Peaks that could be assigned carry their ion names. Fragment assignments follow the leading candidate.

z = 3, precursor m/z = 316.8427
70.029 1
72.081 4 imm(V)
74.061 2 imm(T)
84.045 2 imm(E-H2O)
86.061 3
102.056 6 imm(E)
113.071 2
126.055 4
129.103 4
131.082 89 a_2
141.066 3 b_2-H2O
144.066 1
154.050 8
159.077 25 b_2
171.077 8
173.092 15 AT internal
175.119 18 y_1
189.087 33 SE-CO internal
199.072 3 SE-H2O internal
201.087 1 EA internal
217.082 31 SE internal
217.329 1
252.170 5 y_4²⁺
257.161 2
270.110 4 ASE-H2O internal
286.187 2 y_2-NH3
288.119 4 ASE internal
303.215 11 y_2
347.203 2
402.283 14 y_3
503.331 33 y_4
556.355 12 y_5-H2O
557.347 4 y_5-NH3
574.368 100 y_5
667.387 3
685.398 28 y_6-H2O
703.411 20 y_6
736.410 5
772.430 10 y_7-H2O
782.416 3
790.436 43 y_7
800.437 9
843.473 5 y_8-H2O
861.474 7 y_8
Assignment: SASEATVKR (0.99)
Mods: none; Theoretical neutral mass: 947.5036 Da; Precursor mass error: +2.8 ppm; Matched intensity: 90%; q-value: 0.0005; Protein: RNA-binding protein FXR1 (FXR1, P51114); Residues: 172-180

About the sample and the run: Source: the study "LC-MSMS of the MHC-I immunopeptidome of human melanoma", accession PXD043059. Organism: Homo sapiens. Experimental condition: extract: MHC class I immunoprecipitated peptides. The peptides were analyzed without enzymatic digestion. Run on orbitrap.